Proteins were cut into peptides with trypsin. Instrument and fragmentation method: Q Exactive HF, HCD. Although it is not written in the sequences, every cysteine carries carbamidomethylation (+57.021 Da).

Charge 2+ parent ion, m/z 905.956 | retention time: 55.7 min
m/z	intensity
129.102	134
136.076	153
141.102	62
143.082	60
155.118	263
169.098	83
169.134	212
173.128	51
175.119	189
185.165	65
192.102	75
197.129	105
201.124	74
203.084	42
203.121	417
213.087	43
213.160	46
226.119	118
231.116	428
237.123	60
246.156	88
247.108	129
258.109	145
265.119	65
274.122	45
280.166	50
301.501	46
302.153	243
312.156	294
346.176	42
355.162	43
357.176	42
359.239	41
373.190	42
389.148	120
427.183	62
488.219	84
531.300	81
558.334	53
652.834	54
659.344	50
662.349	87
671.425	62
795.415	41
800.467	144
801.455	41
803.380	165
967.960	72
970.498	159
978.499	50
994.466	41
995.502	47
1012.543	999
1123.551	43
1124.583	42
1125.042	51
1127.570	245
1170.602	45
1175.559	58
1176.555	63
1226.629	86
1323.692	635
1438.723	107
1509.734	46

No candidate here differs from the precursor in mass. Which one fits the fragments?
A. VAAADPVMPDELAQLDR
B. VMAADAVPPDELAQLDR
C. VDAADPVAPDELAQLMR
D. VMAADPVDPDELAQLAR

Answer D: VMAADPVDPDELAQLAR.

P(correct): 0.99
Assigned peaks:
internal AA	143.082
internal PV-CO	169.134
y1	175.119
internal PV	197.129
internal MA	203.084
a2	203.121
internal DP	213.087
b2	231.116
y2	246.156
internal AAD	258.109
internal MAA	274.122
b3	302.153
internal DPV	312.156
internal AADP	355.162
y3	359.239
b4	373.190
internal MAAD	389.148
internal DPVD	427.183
b5	488.219
y5	558.334
y12^2+	662.349
y6	671.425
y7	800.467
y9	1012.543
y10	1127.570
y11	1226.629
y12	1323.692
y13	1438.723